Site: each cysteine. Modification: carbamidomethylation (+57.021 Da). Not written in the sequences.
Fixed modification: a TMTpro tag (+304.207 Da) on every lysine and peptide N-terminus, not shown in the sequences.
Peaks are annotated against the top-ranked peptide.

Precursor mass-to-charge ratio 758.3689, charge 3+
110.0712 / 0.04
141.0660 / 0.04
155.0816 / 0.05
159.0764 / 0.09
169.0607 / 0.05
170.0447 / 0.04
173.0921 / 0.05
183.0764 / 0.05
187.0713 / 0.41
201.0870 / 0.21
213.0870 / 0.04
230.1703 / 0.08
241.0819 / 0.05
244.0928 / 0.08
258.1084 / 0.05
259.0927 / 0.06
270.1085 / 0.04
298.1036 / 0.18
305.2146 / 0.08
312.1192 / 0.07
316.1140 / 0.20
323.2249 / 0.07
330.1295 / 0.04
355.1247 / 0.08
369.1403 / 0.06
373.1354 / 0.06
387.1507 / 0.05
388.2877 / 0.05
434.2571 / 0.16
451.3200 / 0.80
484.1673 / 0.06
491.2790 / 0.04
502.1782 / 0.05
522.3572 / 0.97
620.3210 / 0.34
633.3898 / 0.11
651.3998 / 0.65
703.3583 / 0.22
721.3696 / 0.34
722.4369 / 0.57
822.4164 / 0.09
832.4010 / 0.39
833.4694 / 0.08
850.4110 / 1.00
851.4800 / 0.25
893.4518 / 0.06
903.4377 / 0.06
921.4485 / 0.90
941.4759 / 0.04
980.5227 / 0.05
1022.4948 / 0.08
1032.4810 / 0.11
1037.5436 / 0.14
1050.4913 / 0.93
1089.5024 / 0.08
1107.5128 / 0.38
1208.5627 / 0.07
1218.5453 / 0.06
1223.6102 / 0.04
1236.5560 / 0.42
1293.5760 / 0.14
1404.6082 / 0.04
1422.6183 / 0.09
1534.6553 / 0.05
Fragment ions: 451.3200 (y1), 522.3572 (y2), 651.3998 (y3), 722.4369 (y4), 851.4800 (y5), 980.5227 (y6), 1037.5436 (y7), 1223.6102 (y9), 434.2571 (b1), 491.2790 (b2), 620.3210 (b3), 721.3696 (b4), 850.4110 (b5), 921.4485 (b6), 1050.4913 (b7), 1107.5128 (b8), 1236.5560 (b9), 1293.5760 (b10), 1422.6183 (b11), 633.3898 (y3-H2O), 833.4694 (y5-H2O), 703.3583 (b4-H2O), 832.4010 (b5-H2O), 903.4377 (b6-H2O), 1032.4810 (b7-H2O), 1089.5024 (b8-H2O), 1218.5453 (b9-H2O), 1404.6082 (b11-H2O), 822.4164 (a5), 893.4518 (a6), 1022.4948 (a7), 1208.5627 (a9), 159.0764 (internal GE-CO), 169.0607 (internal GE-H2O), 173.0921 (internal EA-CO), 183.0764 (internal EA-H2O), 187.0713 (internal GE), 201.0870 (internal EA), 241.0819 (internal EE-H2O), 244.0928 (internal GEG), 258.1084 (internal AEG), 259.0927 (internal EE), 298.1036 (internal EGE-H2O), 312.1192 (internal EAE-H2O), 316.1140 (internal EGE), 330.1295 (internal EAE), 373.1354 (internal EGEG), 387.1507 (internal EAEG), 305.2146 (tag ion)
Best candidate: EGETEAEGEGEEAEAK
Probability correct: 99%
Molecular formula: C81[13C]14H151N19[15N]4O40 | Monoisotopic mass: 2272.0840 Da | Intensity explained: 94% | Backbone bonds with an ion: 15 of 15 | Source protein: Neurofilament medium polypeptide (Nefm, P12839) | Position in protein: 561-576 | Species: Rattus norvegicus | Cleavage: one end was not made by the enzyme

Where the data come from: Material from Rattus norvegicus was analysed. The sample: material: hippocampus; time: young adult (8 weeks old at start); tmt mix: ethanol gavage and water gavage rats; fraction: 10. Cleaved with trypsin. The instrument used was Q Exactive HF.